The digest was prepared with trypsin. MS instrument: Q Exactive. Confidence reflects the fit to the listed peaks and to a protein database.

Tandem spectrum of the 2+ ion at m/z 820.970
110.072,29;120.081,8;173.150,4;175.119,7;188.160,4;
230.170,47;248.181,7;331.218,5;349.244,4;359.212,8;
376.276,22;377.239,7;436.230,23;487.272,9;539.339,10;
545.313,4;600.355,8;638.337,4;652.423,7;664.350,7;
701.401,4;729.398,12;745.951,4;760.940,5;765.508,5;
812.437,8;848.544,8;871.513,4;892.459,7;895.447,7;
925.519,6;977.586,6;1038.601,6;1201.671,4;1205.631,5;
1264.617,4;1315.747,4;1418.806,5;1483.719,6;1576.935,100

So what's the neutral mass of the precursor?
Neutral mass = 2 × (m/z − 1.00728) = 1639.925 Da.

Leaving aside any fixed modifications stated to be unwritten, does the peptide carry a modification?
Affirmative: a TMT 6/10/11-plex tag on the N-terminus, oxidation on M5 and a TMT 6/10/11-plex tag on K9.

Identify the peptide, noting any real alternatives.
(tmt)-EQLEM(ox)ILYK(tmt)
Reliability: very high
Close rivals: -

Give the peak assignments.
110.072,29 ?;120.081,8 ?;173.150,4 ?;175.119,7 ?;188.160,4 ?;
230.170,47 cleaved tag;248.181,7 ?;331.218,5 a1+;349.244,4 ?;359.212,8 b1+;
376.276,22 y1+;377.239,7 ?;436.230,23 ?;487.272,9 b2+;539.339,10 y2+;
545.313,4 ?;600.355,8 b3+;638.337,4 ?;652.423,7 y3+;664.350,7 ?;
701.401,4 a4+;729.398,12 b4+;745.951,4 ?;760.940,5 ?;765.508,5 y4+;
812.437,8 b5-CH4SO+;848.544,8 y5-CH4SO+;871.513,4 ?;892.459,7 ?;895.447,7 ?;
925.519,6 b6-CH4SO+;977.586,6 y6-CH4SO+;1038.601,6 b7-CH4SO+;1201.671,4 b8-CH4SO+;1205.631,5 ?;
1264.617,4 ?;1315.747,4 ?;1418.806,5 ?;1483.719,6 ?;1576.935,100 ?

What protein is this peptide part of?
LysR family transcriptional regulator (CNH36_00230, A0A0D6GM89), residues 198 to 206; number of other genes with the same peptide: 1.

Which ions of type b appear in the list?
b1, b2, b3 and b4.

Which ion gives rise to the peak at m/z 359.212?
It is b1+ at m/z 359.212: the first residue (E), charge 1+.

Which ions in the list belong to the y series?
y1, y2, y3 and y4.